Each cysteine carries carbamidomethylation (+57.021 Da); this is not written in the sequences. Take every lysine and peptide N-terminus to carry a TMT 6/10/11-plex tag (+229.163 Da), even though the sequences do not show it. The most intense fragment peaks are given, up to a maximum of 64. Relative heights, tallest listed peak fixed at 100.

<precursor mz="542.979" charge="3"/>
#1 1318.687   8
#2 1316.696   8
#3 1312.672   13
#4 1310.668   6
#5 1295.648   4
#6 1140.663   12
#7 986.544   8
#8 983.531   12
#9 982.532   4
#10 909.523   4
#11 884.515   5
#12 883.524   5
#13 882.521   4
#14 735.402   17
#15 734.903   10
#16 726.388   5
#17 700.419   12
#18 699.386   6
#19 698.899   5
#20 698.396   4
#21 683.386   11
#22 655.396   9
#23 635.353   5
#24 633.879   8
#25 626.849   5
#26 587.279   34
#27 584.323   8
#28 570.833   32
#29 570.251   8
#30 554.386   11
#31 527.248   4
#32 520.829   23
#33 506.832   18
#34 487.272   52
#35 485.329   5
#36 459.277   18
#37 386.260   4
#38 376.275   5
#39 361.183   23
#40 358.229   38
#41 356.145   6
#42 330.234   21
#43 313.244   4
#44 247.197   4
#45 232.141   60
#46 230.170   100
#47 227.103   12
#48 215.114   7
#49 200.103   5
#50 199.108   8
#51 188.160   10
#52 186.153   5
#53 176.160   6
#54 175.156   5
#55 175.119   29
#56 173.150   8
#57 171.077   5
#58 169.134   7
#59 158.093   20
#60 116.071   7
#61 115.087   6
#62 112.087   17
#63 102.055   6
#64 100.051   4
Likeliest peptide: QEPVKPEEGR 99%
Mods: only the fixed ones; Molecular formula: C65[13C]8H121N17[15N]2O22; Calculated monoisotopic mass: 1625.9143 Da; Share of listed intensity explained: 68%; Backbone bonds with an ion: 7 of 9; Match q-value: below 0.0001; From protein: Transforming protein RhoA (Rhoa, Q9QUI0); Position in protein: 136-145; Species: Mus musculus; Residues whose order the peaks leave open: V4-K5, P6-E7
Assigned peaks:
102.055	E immonium
112.087	R-NH3 immonium
158.093	y1-NH3
175.119	y1
199.108	internal-EP-CO
215.114	y2-NH3
227.103	internal-EP
230.170	tag ion
232.141	y2
330.234	a1
356.145	internal-PEE
358.229	b1
361.183	y3
459.277	a2
487.272	b2
520.829	b5²⁺
554.386	internal-PVK
570.251	y5-NH3
570.833	y8²⁺
584.323	b3
587.279	y5
633.879	b7²⁺
635.353	y9²⁺
698.396	b8²⁺
698.899	b8²⁺ 13C
909.523	internal-PVKPEE
1140.663	y8

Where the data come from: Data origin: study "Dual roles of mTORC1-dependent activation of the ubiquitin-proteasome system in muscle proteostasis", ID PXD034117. Species of origin: Mus musculus. Recorded for this sample: material: skeletal muscle. The protein sample was treated with trypsin for digestion. Instrument of acquisition: Q Exactive HF.